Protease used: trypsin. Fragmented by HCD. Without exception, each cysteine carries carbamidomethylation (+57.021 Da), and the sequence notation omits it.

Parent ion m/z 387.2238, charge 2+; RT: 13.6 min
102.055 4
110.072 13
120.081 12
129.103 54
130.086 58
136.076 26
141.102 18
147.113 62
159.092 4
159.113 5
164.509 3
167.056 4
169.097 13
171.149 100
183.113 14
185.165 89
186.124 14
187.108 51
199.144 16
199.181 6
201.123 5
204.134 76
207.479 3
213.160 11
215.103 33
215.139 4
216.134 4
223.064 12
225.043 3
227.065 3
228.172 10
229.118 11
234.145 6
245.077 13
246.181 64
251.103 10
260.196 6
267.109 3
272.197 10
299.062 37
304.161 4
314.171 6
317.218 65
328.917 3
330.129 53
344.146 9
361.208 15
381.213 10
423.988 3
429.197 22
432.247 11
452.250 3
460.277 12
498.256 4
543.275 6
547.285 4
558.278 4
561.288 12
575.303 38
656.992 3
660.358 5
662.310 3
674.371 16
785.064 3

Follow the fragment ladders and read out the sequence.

The precursor at m/z 387.2238 with charge 2+ has a neutral mass of 772.433 Da.

Beginning at water plus a proton (19.018), read the y ions from the C-terminus:
y1 147.113: +128.095 = K
y2 246.181: +99.068 = V
y3 361.208: +115.027 = D
y4 460.277: +99.069 = V
y5 575.303: +115.026 = D
y6 674.371: +99.068 = V
Beyond the last y ion, up to the whole peptide (MH+): 99.07 = V

The b series is read from the N-terminus and starts from a proton (1.007):
b2 199.144: +198.137 = maybe V + V
b3 314.171: +115.027 = D

The spectrum matches VVDVDVK, whose calculated mass is 772.433 Da.

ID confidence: 0.99
Identified fragments: y1 147.113; y2 246.181; y3 361.208; y4 460.277; y5 575.303; y6 674.371; b2 199.144; b3 314.171; y1-H2O 129.103; y1-NH3 130.086; y2-H2O 228.172; y5-NH3 558.278; a2 171.149; DVD internal 330.129; VDVD internal 429.197